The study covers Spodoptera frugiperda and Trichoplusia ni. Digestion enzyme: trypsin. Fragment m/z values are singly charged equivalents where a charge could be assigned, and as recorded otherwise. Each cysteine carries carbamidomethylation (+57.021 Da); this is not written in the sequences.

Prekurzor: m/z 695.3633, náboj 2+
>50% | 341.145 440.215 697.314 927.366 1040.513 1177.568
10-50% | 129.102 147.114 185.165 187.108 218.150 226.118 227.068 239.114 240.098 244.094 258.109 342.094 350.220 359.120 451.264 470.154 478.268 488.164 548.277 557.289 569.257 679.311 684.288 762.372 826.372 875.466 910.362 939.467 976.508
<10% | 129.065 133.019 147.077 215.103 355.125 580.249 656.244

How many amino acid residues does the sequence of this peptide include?
12 amino acid residues.

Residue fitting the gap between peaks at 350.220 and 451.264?
The peaks are 101.044 apart, matching threonine (T) with residue mass 101.048.

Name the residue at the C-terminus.
Lysine (K)

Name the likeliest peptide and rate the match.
{"VIHTIM[Oxidation]NSPYAK": "99%"}

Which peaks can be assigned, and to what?
129.102: y(1)-18, 147.114: y(1), 185.165: a(2), 218.150: y(2), 350.220: b(3), 451.264: b(4), 478.268: y(4), 548.277: y(5)-17, 826.372: y(7), 875.466: y(8)-64, 939.467: y(8), 976.508: y(9)-64, 1040.513: y(9), 1177.568: y(10)